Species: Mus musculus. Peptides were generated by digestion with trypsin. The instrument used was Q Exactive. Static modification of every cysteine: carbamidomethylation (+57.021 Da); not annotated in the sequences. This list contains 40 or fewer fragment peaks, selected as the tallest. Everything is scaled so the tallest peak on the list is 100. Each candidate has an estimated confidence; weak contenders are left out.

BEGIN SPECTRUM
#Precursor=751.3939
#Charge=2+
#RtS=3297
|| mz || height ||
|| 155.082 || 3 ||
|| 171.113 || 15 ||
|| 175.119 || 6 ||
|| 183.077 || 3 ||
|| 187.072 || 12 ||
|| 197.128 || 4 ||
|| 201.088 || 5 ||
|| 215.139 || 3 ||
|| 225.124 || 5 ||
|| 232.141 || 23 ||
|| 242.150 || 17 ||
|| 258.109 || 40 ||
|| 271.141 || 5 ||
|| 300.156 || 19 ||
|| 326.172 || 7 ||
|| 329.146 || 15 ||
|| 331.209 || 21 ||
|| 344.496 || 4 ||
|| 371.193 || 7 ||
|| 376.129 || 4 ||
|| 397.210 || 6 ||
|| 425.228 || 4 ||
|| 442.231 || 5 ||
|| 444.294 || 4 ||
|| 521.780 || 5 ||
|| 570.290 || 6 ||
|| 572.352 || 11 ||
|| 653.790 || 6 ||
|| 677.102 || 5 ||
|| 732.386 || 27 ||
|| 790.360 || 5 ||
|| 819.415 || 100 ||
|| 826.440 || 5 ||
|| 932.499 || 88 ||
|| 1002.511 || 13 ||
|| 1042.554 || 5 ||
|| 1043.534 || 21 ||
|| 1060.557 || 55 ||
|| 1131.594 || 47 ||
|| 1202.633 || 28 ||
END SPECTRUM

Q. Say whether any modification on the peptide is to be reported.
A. No reportable modification.

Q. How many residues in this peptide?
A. Number of residues: 14.

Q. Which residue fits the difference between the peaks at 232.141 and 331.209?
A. The peaks are 99.068 apart, matching valine (V) with residue mass 99.068.

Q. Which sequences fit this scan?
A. LGEAAQLSCQIVGR
How sure: confident, 99%

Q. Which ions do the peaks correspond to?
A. 175.12 (y1) | 232.14 (y2) | 331.21 (y3) | 444.29 (y4) | 572.35 (y5) | 732.39 (y6) | 819.42 (y7) | 932.50 (y8) | 1060.56 (y9) | 1131.59 (y10) | 1202.63 (y11) | 171.11 (b2) | 300.16 (b3) | 371.19 (b4) | 442.23 (b5) | 570.29 (b6) | 1042.55 (y9-H2O) | 1043.53 (y9-NH3) | 521.78 (y9-H2O^2) | 183.08 (internal EA-H2O) | 187.07 (internal GE) | 201.09 (internal EA) | 242.15 (internal QL) | 258.11 (internal GEA) | 271.14 (internal AAQ) | 329.15 (internal GEAA) | 376.13 (internal SCQ)

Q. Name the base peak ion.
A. m/z 819.415 is due to y7, that is, the last 7 residues (SCQIVGR), charge 1+.